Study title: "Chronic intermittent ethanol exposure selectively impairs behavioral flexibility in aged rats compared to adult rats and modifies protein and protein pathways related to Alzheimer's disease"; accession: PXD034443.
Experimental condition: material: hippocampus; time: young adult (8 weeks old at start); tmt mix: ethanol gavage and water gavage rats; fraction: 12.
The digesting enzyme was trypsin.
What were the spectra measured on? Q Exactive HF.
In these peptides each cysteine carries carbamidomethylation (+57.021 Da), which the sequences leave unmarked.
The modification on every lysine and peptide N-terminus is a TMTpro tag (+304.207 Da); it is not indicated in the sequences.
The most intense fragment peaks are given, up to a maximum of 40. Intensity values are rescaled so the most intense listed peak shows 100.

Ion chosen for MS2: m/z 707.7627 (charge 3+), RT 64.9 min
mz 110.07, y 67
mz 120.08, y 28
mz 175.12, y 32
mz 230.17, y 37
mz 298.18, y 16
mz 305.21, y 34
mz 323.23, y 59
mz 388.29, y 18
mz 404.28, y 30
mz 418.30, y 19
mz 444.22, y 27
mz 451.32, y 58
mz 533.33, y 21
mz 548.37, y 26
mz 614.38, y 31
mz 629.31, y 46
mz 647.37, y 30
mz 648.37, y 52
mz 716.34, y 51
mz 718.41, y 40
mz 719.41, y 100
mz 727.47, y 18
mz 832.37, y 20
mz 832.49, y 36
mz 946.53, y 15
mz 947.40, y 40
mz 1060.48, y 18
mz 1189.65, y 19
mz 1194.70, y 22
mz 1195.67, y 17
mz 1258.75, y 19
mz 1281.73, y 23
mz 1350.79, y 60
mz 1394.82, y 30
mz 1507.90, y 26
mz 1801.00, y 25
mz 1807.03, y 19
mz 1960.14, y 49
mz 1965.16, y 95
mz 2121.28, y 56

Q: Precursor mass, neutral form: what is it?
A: Applying (m/z − 1.00728) × 3 yields 2120.266 Da.

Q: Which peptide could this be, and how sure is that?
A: LKNDDSLLYK
Conf.: very strong

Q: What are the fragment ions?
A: whole tag 305.21; b1+ 418.30; y1+ 451.32; y2+ 614.38; y3+ 727.47; b5+ 1194.70; b6+ 1281.73; b7+ 1394.82; b8+ 1507.90; prec+ 2121.28

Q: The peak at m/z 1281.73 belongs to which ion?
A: The peak at m/z 1281.73 is assigned to b6+, which represents the first 6 residues (LKNDDS), charge 1+.

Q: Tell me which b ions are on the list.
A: b1, b5, b6, b7 and b8.

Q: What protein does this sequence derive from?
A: Chromodomain helicase DNA binding protein 2 (Chd2, A0A0G2KA92), residues 635 to 644 (other genes whose proteins hold it: 1).

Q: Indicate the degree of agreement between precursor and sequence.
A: The m/z should be 707.7627 in theory, so the error is 0.0 ppm.